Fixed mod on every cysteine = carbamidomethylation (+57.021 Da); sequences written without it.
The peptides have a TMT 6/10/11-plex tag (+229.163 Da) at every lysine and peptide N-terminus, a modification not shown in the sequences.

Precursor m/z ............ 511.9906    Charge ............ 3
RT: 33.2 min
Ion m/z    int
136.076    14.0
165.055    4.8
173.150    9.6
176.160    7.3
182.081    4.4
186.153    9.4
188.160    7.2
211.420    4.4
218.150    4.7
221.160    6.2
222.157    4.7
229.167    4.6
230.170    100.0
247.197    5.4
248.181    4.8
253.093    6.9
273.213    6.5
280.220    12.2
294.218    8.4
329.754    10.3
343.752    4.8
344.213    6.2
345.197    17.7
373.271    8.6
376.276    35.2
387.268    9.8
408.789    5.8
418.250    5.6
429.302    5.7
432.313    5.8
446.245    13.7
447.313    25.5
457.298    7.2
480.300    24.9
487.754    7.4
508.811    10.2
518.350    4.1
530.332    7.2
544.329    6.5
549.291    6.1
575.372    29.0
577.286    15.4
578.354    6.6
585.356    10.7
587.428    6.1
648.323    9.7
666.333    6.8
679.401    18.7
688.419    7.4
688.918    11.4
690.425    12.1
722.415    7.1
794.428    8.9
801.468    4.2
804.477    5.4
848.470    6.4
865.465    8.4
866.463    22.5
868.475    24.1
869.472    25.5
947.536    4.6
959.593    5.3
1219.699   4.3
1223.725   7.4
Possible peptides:
* KVSADGAAK (99%)
Formula: C59[13C]12H123N14[15N]3O19
Theoretical neutral mass: 1532.9495 Da
Species: Mus musculus
Observed mass: 1532.950 Da
Order taken from the database: A4-D5
Marked peaks: tag ion = 230.170; y_1 = 376.276; y_4 = 575.372; y_2 = 447.313; b_5^2 = 480.300; b_6^2 = 508.811; b_3^2 = 387.268; b_1^2 = 294.218; b_7^2 = 544.329; y_7 = 848.470; b_1 = 587.428; y_2-H2O = 429.302; b_5 = 959.593; b_2^2 = 343.752; y_8 = 947.536; y_3 = 518.350

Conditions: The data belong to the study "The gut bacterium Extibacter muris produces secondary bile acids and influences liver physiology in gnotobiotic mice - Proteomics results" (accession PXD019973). Taxon: Mus musculus. Recorded for this sample: material: liver. Proteins were digested with trypsin. Mass spectrometer: Q Exactive HF.